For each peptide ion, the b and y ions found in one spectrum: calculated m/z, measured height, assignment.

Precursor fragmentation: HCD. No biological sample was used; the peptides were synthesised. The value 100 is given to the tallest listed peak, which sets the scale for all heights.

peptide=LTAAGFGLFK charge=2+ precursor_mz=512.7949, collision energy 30
147.113 : 4 (y(1))
215.139 : 35 (b(2))
286.176 : 3 (b(3))
294.181 : 12 (y(2))
357.213 : 1 (b(4))
407.265 : 3 (y(3))
464.287 : 10 (y(4))
611.355 : 7 (y(5))
618.325 : 2 (b(7))
668.377 : 35 (y(6))
739.414 : 47 (y(7))
810.451 : 100 (y(8))
911.499 : 34 (y(9))

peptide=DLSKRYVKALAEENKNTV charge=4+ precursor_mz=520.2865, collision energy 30
118.086 : 83 (y(1))
219.134 : 58 (y(2))
229.118 : 44 (b(2))
316.150 : 8 (b(3))
333.177 : 6 (y(3))
392.236 : 11 (b(10)³⁺)
415.915 : 17 (b(11)³⁺)
431.743 : 6 (b(7)²⁺)
452.722 : 6 (y(8)²⁺)
458.930 : 53 (b(12)³⁺)
461.272 : 42 (y(4))
495.790 : 50 (b(8)²⁺)
501.944 : 39 (b(13)³⁺)
531.309 : 67 (b(9)²⁺)
539.958 : 22 (b(14)³⁺)
545.634 : 6 (y(14)³⁺)
575.315 : 69 (y(5))
582.656 : 25 (b(15)³⁺)
587.851 : 89 (b(10)²⁺)
617.343 : 86 (y(16)³⁺)
620.671 : 53 (b(16)³⁺)
623.369 : 100 (b(11)²⁺)
654.353 : 72 (b(17)³⁺)
658.364 : 14 (y(12)²⁺)
687.891 : 83 (b(12)²⁺)
704.357 : 47 (y(6))
752.412 : 31 (b(13)²⁺)
809.433 : 47 (b(14)²⁺)
817.947 : 25 (y(14)²⁺)
833.400 : 19 (y(7))
862.478 : 17 (b(7))
873.481 : 31 (b(15)²⁺)
990.573 : 8 (b(8))

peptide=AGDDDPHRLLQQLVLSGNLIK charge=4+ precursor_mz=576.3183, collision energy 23
129.066 : 2 (b(2))
147.113 : 3 (y(1))
187.144 : 5 (y(3)²⁺)
244.093 : 2 (b(3))
260.197 : 2 (y(2))
316.192 : 4 (y(6)²⁺)
359.120 : 1 (b(4))
372.734 : 14 (y(7)²⁺)
422.269 : 3 (y(8)²⁺)
449.553 : 25 (b(12)³⁺)
474.147 : 13 (b(5))
487.248 : 23 (b(13)³⁺)
520.271 : 9 (b(14)³⁺)
544.345 : 14 (y(5))
545.767 : 1 (b(10)²⁺)
557.965 : 3 (b(15)³⁺)
586.976 : 4 (b(16)³⁺)
609.797 : 10 (b(11)²⁺)
610.375 : 18 (y(16)³⁺)
631.377 : 51 (y(6))
673.826 : 100 (b(12)²⁺)
719.387 : 2 (b(20)³⁺)
725.402 : 7 (y(19)³⁺)
730.368 : 93 (b(13)²⁺)
744.461 : 88 (y(7))
779.902 : 40 (b(14)²⁺)
836.444 : 5 (b(15)²⁺)
843.530 : 21 (y(8))
956.614 : 2 (y(9))
965.492 : 2 (b(18)²⁺)

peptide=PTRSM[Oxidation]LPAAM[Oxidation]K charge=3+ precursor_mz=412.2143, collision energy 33
147.113 : 24 (y(1))
178.108 : 3 (b(3)²⁺)
199.108 : 3 (b(2))
221.624 : 16 (b(4)²⁺)
267.141 : 35 (y(5)²⁺)
294.148 : 26 (y(2))
295.142 : 100 (b(5)²⁺)
351.684 : 27 (b(6)²⁺)
355.209 : 10 (b(3))
365.185 : 28 (y(3))
400.210 : 21 (b(7)²⁺)
435.729 : 23 (b(8)²⁺)
436.222 : 38 (y(4))
442.241 : 14 (b(4))
471.247 : 6 (b(9)²⁺)
518.768 : 3 (y(9)²⁺)
533.275 : 81 (y(5))
569.291 : 18 (y(10)²⁺)
589.276 : 77 (b(5))
646.359 : 2 (y(6))
702.360 : 29 (b(6))
870.450 : 7 (b(8))
941.487 : 4 (b(9))

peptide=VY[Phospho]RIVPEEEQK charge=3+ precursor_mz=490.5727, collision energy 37
147.113 : 15 (y(1))
250.107 : 23 (b(3)²⁺)
275.171 : 20 (y(2))
306.649 : 16 (b(4)²⁺)
343.105 : 9 (b(2))
380.180 : 17 (y(6)²⁺)
404.214 : 12 (y(3))
499.206 : 100 (b(3))
533.257 : 23 (y(4))
598.273 : 2 (b(9)²⁺)
612.291 : 70 (b(4))
662.299 : 26 (y(5))
685.821 : 3 (y(10)²⁺)
711.359 : 36 (b(5))
759.352 : 85 (y(6))
858.420 : 2 (y(7))
937.454 : 3 (b(7))
1066.497 : 3 (b(8))
1195.539 : 2 (b(9))

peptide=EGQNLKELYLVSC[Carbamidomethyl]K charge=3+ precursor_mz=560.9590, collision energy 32
147.113 : 10 (y(1))
247.126 : 3 (y(4)²⁺)
303.668 : 4 (y(5)²⁺)
307.143 : 31 (y(2))
315.130 : 1 (b(3))
385.199 : 2 (y(6)²⁺)
394.175 : 89 (y(3))
400.201 : 1 (b(7)²⁺)
429.173 : 1 (b(4))
493.244 : 100 (y(4))
542.257 : 5 (b(5))
570.310 : 8 (y(9)²⁺)
606.328 : 75 (y(5))
626.852 : 3 (y(10)²⁺)
670.352 : 2 (b(6))
683.874 : 6 (y(11)²⁺)
747.903 : 1 (y(12)²⁺)
769.391 : 37 (y(6))
776.414 : 6 (y(13)²⁺)
799.394 : 12 (b(7))
882.475 : 7 (y(7))
912.479 : 13 (b(8))
1011.518 : 6 (y(8))
1075.542 : 6 (b(9))
1139.613 : 2 (y(9))